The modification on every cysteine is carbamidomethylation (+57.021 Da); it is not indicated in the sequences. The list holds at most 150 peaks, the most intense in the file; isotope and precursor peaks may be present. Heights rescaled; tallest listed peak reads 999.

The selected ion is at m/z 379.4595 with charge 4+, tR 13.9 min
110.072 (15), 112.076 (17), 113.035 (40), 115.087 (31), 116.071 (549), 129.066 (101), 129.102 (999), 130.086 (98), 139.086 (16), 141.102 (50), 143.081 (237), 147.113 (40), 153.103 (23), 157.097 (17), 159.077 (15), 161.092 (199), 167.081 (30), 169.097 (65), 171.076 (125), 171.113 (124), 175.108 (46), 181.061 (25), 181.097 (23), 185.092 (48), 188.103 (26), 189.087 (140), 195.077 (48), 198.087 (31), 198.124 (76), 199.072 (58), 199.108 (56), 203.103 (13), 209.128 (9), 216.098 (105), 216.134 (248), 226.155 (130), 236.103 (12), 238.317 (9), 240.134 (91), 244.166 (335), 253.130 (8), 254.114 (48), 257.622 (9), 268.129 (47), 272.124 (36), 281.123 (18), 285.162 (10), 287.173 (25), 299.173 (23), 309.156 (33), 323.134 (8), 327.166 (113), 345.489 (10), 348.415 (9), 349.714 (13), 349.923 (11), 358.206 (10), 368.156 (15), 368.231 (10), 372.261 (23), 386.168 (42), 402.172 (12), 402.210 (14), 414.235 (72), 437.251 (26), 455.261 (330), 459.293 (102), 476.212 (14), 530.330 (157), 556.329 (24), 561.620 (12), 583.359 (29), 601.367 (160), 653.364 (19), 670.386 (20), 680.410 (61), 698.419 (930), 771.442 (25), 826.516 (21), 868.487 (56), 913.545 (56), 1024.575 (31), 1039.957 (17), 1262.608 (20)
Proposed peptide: STTNPTSKPAASKPK, probability 99%
Chemical formula: C64H111N19O23; Calculated mass: 1513.8100 Da; Precursor error: -0.7 ppm; Intensity explained: 62%; Bond coverage: 11 of 14; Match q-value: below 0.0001; Source protein: Putative histone h1/h5 (G4V6K8); Position in protein: 140-154; Protein's organism: Schistosoma mansoni; Observed mass: 1513.809 Da; Residues whose order the peaks leave open: S1-T2, T3-N4, P5-T6
Assigned peaks: 129.102 y1-H2O, 130.086 y1-NH3, 147.113 y1, 161.092 a2, 171.076 b2-H2O, 189.087 b2, 226.155 y2-H2O, 240.134 int PAA, 244.166 y2, 272.124 b3-H2O, 287.173 int ASK, 327.166 int PAAS, 349.714 y7++, 358.206 int AASK, 368.231 int KPAA, 372.261 y3, 386.168 b4-H2O, 414.235 int PTSK, 455.261 int PAASK, 459.293 y4, 530.330 y5, 556.329 y11++, 583.359 y6-H2O, 601.367 y6, 680.410 y7-H2O, 698.419 y7, 826.516 y8, 913.545 y9

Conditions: Biological source: Schistosoma mansoni. Sample details: material: esophageal fragment; time: adult, 45 days after mouse infection. Proteolysis: trypsin.